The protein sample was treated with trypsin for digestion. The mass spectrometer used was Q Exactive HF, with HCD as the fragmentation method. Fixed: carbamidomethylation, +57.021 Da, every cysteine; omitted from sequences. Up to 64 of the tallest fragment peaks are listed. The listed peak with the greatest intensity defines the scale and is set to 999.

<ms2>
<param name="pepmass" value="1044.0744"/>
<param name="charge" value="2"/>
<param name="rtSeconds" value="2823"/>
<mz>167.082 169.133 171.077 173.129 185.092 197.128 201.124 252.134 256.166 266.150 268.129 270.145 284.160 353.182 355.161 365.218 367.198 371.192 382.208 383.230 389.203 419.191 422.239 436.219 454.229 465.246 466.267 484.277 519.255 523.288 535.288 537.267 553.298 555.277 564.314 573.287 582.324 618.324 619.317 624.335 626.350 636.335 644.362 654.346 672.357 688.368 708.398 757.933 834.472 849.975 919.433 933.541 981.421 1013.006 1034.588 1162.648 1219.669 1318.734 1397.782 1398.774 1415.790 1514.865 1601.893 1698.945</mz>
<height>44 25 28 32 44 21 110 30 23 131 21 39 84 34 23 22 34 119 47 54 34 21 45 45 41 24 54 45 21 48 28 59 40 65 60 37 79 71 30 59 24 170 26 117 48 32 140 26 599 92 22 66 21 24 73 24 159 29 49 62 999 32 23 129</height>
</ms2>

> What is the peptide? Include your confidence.
VTSTPSVPVGQTVPLTTFQK
Probability correct: 99%
Other possibilities: -

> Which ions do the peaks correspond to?
internal-PS-H2O 167.082, internal-VP-CO 169.133, a(2) 173.129, internal-PS 185.092, internal-VP 197.128, b(2) 201.124, internal-PSV-H2O 266.150, b(3)-H2O 270.145, internal-PSV 284.160, b(4)-H2O 371.192, internal-PVGQ 382.208, internal-SVPV 383.230, b(4) 389.203, y(3) 422.239, y(4) 523.288, b(6)-H2O 555.277, b(6) 573.287, internal-PVGQTV 582.324, y(5) 624.335, a(7) 644.362, b(7)-H2O 654.346, b(7) 672.357, internal-PLTTFQ 688.368, y(13)^2 708.398, y(14)^2 757.933, y(7) 834.472, y(16)^2 849.975, y(8) 933.541, y(9) 1034.588, y(10) 1162.648, y(11) 1219.669, y(12) 1318.734, y(13)-H2O 1397.782, y(13)-NH3 1398.774, y(13) 1415.790, y(14) 1514.865, y(15) 1601.893, y(16) 1698.945

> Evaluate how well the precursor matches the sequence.
Calculation gives m/z 1044.0728, hence an error of +1.5 ppm.

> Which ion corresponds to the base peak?
m/z 1415.790 represents y(13), namely the last 13 residues (PVGQTVPLTTFQK), charge 1+.

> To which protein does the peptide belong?
Dihydrolipoamide acetyltransferase component of pyruvate dehydrogenase complex (odhB, P74510), residues 202 to 221.

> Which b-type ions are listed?
b2, b4, b6 and b7.